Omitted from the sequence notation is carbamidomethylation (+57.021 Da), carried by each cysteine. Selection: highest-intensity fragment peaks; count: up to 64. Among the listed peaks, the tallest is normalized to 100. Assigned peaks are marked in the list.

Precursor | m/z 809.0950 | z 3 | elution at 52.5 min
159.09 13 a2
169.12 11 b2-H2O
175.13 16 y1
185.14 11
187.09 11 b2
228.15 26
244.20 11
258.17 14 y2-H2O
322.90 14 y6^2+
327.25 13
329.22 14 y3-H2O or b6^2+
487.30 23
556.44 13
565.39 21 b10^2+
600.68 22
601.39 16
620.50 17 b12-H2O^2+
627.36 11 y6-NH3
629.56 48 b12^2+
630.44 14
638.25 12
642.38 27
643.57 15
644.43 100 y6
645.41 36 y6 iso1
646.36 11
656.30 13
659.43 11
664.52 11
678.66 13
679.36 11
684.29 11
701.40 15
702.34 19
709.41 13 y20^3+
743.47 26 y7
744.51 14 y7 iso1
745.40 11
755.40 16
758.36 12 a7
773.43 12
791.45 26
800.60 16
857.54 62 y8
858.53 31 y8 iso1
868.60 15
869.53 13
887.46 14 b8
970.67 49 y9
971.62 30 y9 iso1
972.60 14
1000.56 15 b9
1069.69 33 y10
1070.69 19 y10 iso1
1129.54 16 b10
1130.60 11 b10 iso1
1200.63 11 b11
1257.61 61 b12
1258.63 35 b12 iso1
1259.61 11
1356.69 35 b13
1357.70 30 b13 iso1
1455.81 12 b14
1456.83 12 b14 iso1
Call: DANAERETIEAGVVINVPVTATR
Match probability: 0.98
Theoretical neutral mass: 2424.2609 Da; Cleavages seen: 13 of 22; Protein: LysM domain-containing protein (Tb05.45E22.300, Q57Z45); Protein positions: 505-527; Species: Trypanosoma brucei; Residues whose order the peaks leave open: D1-A2, A4-T8, P18-T22

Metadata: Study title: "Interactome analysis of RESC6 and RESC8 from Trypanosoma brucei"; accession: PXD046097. Sample species: Trypanosoma brucei. Sample conditions: strain: procyclic form 29-13; material: mitochondrial extract; extract: streptavidin pulldown of biotinylated proteins; genotype: RESC6-TurboID, RESC14 RNAi. The protease here was trypsin. Data were collected with HCD fragmentation on Orbitrap Fusion Lumos. Fragments were measured at unit resolution, so match them within 0.5 m/z.